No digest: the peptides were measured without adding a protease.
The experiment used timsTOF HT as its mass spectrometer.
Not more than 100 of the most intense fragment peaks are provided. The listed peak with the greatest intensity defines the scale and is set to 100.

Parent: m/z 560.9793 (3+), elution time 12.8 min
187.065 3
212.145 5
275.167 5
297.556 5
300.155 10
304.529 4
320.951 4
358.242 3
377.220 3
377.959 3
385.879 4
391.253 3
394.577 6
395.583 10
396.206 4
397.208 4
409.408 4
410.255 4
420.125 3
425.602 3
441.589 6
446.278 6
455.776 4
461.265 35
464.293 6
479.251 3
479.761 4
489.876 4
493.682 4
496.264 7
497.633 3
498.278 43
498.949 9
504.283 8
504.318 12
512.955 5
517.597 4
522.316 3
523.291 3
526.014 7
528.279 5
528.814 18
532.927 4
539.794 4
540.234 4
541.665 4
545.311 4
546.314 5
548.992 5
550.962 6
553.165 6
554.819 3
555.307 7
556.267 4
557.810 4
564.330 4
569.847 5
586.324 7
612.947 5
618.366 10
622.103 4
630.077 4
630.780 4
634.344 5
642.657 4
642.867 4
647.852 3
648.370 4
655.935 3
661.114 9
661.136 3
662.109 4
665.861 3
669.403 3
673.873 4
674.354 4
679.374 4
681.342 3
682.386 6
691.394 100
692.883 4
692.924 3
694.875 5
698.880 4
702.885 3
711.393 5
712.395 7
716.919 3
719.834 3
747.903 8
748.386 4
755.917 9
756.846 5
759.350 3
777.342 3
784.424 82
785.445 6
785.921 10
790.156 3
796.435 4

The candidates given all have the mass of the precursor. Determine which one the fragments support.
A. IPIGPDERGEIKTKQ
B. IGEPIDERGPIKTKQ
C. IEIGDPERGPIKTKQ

Candidate B: IGEPIDERGPIKTKQ.

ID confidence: 0.99
Peak identities: y2 275.17, y4 504.32, y8^2+ 464.29, y9^2+ 528.81, y10^2+ 586.32, y11^2+ 642.87, y12^2+ 691.39, y12^3+ 461.27, y13^2+ 755.92, y14^2+ 784.42, b3 300.16, b4 397.21, y8-17^2+ 455.78, y11-17^2+ 634.34, y12-18^2+ 682.39, b13-18^2+ 694.88, parent-17^3+ 555.31, int. KTK 358.24